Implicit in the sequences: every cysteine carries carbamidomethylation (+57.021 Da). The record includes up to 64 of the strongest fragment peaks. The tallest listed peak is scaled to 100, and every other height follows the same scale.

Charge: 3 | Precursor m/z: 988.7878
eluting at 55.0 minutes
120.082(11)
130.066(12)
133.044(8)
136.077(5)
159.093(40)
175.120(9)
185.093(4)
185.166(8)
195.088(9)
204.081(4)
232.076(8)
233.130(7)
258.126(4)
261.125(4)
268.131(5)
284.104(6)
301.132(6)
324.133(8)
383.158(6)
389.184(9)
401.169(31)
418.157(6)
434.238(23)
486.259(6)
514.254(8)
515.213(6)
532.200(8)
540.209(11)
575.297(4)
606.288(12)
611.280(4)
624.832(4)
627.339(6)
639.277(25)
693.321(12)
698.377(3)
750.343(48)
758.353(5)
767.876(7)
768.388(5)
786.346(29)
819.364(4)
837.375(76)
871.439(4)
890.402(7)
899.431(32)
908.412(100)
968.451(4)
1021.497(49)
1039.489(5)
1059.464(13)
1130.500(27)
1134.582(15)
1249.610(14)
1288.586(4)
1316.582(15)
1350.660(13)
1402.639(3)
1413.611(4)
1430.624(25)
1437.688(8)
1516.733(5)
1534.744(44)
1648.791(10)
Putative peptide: GHESEVFICAWNPSTDLLASGSGDSTAR - 99%
Molecular formula: C125H190N36O46S | Calculated monoisotopic mass: 2963.3356 Da | Precursor mass error: +2.0 ppm | Explained intensity: 89% | Bond coverage: 22 of 27 | Protein: F-box-like/WD repeat-containing protein TBL1XR1 (LOC113492719, A0A7E5VCX7) | Organism: Trichoplusia ni | Precursor neutral mass: 2963.342 Da | Order not shown by the fragments: G1-H2, S4-E5, G23-D24, S25-A27
Interpreted peaks:
120.082: Imm-F
133.044: Imm-C(cam)
159.093: Imm-W
175.120: y1
185.093: internal PS
195.088: b2
204.081: internal CA-CO
232.076: internal CA
258.126: internal AW
301.132: internal WN
324.133: b3
401.169: internal PSTD
418.157: internal CAW
434.238: y4
514.254: internal PSTDL
532.200: internal CAWN
540.209: b5
606.288: y6
611.280: a6
627.339: internal PSTDLL
639.277: b6
693.321: y7
750.343: y8
758.353: a7
767.876: y16++
786.346: b7
819.364: y9-H2O
837.375: y9
871.439: a8
890.402: y10-H2O
899.431: b8
908.412: y10
1021.497: y11
1059.464: b9
1130.500: b10
1134.582: y12
1249.610: y13
1288.586: a11
1316.582: b11
1350.660: y14
1402.639: a12
1413.611: b12-NH3
1430.624: b12
1437.688: y15
1516.733: y16-H2O
1534.744: y16
1648.791: y17

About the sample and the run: Taxonomy: Trichoplusia ni. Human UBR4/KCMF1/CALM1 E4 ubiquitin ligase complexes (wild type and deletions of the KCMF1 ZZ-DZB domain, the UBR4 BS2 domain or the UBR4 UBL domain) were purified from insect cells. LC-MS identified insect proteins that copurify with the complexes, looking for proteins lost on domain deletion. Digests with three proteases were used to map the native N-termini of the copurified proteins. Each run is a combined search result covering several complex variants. Recorded for this sample: strain: High Five cells; material: purified recombinant human UBR4/KCMF1/CALM1 complex with copurified insect proteins; extract: HisTrap affinity and size-exclusion purification. The protease used was trypsin. Instrument: Orbitrap Exploris 480, HCD.